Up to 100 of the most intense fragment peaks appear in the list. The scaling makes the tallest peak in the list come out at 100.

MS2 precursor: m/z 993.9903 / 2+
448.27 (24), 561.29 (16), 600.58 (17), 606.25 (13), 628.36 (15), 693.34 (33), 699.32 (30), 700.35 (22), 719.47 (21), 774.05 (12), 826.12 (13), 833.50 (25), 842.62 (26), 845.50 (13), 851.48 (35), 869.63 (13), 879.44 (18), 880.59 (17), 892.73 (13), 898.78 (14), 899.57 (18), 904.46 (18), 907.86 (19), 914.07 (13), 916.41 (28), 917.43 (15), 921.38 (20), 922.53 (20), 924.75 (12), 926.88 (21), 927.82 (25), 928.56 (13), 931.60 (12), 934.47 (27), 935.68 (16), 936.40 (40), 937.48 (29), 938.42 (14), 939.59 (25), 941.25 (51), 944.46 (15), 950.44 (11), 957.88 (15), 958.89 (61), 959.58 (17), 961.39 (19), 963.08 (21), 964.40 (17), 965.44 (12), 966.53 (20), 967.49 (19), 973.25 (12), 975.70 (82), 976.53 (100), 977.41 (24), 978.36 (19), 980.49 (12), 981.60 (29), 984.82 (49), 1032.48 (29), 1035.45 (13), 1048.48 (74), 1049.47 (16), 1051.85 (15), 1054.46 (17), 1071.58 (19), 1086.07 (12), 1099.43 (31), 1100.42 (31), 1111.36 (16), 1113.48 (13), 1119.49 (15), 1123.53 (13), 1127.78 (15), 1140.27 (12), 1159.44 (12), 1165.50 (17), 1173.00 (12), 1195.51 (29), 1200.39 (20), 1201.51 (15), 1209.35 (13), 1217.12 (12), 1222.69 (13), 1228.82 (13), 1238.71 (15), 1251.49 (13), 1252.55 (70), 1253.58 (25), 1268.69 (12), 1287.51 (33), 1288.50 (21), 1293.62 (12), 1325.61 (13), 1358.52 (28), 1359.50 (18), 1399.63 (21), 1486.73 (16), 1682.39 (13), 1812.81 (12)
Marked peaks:
- 448.27: y3
- 561.29: y4
- 719.47: y6
- 833.50: y7
- 851.48: y16++
- 916.41: y8-H2O
- 921.38: b9-H2O
- 934.47: y8
- 984.82: p-H2O++
- 1035.45: b11-H2O
- 1048.48: y10
- 1049.47: y10 M+1
- 1195.51: y11
- 1251.49: b13-NH3
- 1252.55: y12
- 1253.58: y12 M+1
- 1268.69: b13
- 1325.61: b14
- 1399.63: y13
- 1486.73: y14
- 1812.81: b18
Call: TALTNSFGFGGTNGTLC(+57.02)IR
Confidence: 99%
Molecular formula: C85H135N25O28S
Theoretical neutral mass: 1985.9629 Da
Share of listed intensity explained: 25%
Precursor neutral mass: 1985.966 Da
Order not fixed by the main ion series: T1-L3, T4-N5, C17-I18

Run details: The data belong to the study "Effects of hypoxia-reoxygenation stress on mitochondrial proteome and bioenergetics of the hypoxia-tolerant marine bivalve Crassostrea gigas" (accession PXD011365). This sample is of Magallana gigas origin. The sample: material: gill mitochondria; extract: phosphoprotein-enriched mitochondrial proteins. The digestion used trypsin. Fragments were measured at unit resolution, so match them within 0.5 m/z.